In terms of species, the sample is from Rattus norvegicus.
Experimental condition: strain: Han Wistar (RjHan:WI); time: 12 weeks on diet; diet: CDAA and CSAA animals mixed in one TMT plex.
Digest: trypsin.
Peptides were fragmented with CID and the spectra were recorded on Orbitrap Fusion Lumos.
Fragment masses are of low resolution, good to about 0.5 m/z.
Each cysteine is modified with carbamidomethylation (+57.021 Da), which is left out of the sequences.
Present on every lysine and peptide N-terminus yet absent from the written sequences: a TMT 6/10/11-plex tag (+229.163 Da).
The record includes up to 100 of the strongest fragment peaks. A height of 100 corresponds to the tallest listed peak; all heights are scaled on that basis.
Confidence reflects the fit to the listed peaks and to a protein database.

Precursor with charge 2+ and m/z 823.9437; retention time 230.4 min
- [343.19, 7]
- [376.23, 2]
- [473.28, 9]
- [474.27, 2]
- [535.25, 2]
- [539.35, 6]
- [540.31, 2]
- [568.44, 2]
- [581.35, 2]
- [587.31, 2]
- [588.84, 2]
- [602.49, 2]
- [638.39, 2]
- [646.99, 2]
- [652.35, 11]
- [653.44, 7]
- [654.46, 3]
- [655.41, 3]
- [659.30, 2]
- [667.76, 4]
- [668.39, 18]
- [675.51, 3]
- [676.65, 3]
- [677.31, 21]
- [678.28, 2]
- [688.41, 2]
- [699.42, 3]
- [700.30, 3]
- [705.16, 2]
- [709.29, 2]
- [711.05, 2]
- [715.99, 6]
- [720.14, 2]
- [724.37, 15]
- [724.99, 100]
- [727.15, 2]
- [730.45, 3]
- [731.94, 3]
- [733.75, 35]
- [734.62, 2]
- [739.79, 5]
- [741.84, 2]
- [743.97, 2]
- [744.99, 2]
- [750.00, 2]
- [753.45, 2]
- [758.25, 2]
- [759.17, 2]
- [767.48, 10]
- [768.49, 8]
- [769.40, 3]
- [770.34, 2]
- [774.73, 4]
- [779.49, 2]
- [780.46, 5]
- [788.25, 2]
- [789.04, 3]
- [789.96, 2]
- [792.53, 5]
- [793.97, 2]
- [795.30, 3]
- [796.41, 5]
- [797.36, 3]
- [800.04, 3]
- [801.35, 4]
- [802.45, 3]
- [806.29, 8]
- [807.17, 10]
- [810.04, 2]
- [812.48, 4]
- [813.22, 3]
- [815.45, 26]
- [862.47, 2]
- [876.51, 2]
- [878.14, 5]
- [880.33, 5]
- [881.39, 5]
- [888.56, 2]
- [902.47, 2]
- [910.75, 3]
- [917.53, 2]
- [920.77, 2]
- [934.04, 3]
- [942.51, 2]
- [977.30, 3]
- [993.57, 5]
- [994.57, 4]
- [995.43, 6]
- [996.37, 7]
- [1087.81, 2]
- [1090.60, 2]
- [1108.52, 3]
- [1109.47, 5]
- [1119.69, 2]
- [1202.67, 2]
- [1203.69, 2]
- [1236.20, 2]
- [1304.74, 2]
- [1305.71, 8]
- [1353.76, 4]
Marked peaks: y8 at 880.33 | y9 +D at 995.43 | y10 +I at 1108.52 | y12 +PV at 1304.74 | b1 +L at 343.19 | b3 +PV at 539.35 | b4 +I at 652.35 | b5 +D at 767.48 | b7 +PE at 993.57 | b3 M+1 at 540.31 | b7 M+1 at 994.57
Proposed sequence: LPVIDPESGNTLY
ID confidence: 0.60
Alternative assignments: -
Neutral mass: 1645.873 Da